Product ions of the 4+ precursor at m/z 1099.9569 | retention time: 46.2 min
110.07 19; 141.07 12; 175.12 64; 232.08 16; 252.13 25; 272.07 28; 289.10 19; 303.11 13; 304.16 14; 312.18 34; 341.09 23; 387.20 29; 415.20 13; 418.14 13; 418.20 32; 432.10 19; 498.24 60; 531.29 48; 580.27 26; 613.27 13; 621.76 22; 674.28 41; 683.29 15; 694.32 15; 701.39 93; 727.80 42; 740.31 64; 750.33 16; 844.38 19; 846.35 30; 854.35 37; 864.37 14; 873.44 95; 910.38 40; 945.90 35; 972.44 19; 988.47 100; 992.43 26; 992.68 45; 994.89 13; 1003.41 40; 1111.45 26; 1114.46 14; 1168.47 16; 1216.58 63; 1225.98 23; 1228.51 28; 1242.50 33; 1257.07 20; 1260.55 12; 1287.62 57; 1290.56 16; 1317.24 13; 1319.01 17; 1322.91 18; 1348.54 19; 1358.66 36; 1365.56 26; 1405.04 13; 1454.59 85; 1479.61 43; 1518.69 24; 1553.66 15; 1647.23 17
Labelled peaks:
175.12,y1
304.16,y2
418.20,y3
531.29,y4
701.39,y6
873.44,y8
988.47,y9
1216.58,y11
1287.62,y12
1358.66,y13
1518.69,y14
580.27,b2
694.32,b3
854.35,b4
1114.46,b6
1228.51,b7
1365.56,b8
683.29,b8(2+)
1479.61,b9
740.31,b9(2+)
846.35,b11(2+)
910.38,b12(2+)
945.90,b13(2+)
1003.41,b14(2+)
1111.45,b16(2+)
1168.47,b17(2+)
1348.54,b8-17
674.28,b8-18(2+)
994.89,b14-17(2+)
232.08,internal AC[Carbamidomethyl]
303.11,internal AC[Carbamidomethyl]A
418.14,internal DAC[Carbamidomethyl]A
110.07,imm. H
Peptide call: [TMTpro]-C[Carbamidomethyl]DNC[Carbamidomethyl]PYNHNPDQADTDNNGEGDAC[Carbamidomethyl]AADIDGDGILNER (confidence 99%)
Formula: C167[13C]7H263N53[15N]2O73S3; Theoretical neutral mass: 4395.7896 Da; Error: +2.0 ppm; Cleavages seen: 24 of 36; Organism: Homo sapiens; Measured neutral mass: 4395.798 Da

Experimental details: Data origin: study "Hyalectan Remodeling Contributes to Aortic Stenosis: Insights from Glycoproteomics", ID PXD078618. Species sampled: Homo sapiens. The sample: material: aortic valve leaflet; extract: guanidine HCl extract, glycopeptide enriched (HILIC-Z); multiplexed groups: control valve, noncalcified and calcified regions of diseased valve, pooled reference. Cleaved with trypsin. Spectra from Orbitrap Ascend, fragmentation method HCD.